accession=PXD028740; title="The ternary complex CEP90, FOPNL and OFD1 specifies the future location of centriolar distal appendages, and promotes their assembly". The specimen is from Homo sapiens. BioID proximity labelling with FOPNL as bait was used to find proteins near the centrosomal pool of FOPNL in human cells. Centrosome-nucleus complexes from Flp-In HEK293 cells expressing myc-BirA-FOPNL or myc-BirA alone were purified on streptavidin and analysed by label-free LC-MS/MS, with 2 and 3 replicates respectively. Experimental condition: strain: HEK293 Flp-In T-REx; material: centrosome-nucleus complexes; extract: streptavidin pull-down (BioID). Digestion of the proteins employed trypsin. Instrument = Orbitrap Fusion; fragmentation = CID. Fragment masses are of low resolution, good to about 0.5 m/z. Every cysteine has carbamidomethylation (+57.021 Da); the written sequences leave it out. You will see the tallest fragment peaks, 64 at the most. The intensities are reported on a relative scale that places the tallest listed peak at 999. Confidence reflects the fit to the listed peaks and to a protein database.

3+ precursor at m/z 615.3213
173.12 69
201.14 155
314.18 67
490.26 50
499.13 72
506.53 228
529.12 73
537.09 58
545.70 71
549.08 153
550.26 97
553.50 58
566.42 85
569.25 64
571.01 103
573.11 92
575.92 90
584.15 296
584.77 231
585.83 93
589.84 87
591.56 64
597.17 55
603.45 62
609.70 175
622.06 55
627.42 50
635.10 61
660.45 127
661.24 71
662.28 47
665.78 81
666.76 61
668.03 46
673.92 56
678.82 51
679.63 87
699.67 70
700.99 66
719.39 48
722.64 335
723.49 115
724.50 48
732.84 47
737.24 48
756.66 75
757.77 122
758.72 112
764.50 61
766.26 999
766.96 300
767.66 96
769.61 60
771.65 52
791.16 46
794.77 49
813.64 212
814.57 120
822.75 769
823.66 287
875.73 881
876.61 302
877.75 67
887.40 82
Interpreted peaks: 622.06: y12++; 678.82: y13++ +N; 722.64: y14++ +S; 766.26: y15++ +S; 822.75: y16++ +I; 887.40: y17++ +E; 201.14: b2+ +AE; 314.18: b3+ +I; 573.11: b12++; 584.15: b6-H2O+; 173.12: a2+; 813.64: y8+ or y16-H2O++; 609.70: p-H2O+++
What it could be:
  AEISSNTSQLGGAEPVKR	high
Modifications: none | Molecular formula: C76H130N24O29 | Precursor mass error: -0.8 ppm | Bond coverage: 7 of 17 | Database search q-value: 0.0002 | Precursor neutral mass: 1842.942 Da | Specificity: one end was not made by the enzyme